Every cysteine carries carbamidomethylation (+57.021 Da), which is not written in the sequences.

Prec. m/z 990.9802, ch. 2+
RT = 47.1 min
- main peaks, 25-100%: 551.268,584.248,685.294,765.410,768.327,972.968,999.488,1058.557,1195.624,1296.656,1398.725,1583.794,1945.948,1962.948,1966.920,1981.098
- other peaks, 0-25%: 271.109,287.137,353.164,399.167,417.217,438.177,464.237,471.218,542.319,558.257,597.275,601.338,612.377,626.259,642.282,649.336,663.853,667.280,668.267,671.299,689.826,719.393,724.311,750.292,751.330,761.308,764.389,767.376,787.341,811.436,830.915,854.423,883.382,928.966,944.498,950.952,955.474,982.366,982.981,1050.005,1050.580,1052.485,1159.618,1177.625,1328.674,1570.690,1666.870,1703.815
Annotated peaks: 287.137 is int TGQ, 399.167 is b3, 438.177 is b4-H2O, 464.237 is y4, 551.268 is y5, 584.248 is b5, 667.280 is b6-H2O, 668.267 is b6-NH3, 685.294 is b6, 765.410 is y7, 768.327 is b7-H2O, 999.488 is y9, 1177.625 is y11-H2O, 1195.624 is y11, 1296.656 is y12
Match: [Gln->pyro-Glu]-QWTGQTTPVFSTISSTEK - 0.99
PTMs: cyclisation to pyroglutamate on the N-terminus
Chemical formula: C88H133N21O31
Monoisotopic mass: 1979.9476 Da
Share of listed intensity explained: 41%
Backbone bonds with an ion: 8 of 17
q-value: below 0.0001
Species: Flavobacterium johnsoniae
Residues whose order the peaks leave open: Q1-T3, G4-Q5, P8-V9, F10-S11, T12-I13, S15-K18

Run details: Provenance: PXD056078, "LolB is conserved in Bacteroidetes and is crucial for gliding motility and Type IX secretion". Material from Flavobacterium johnsoniae was analysed. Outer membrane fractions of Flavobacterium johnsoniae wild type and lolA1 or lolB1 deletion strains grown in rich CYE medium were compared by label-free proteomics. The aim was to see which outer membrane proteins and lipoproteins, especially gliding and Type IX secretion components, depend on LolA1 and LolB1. Peptides were produced with trypsin as the protease. The spectra were recorded on timsTOF Pro.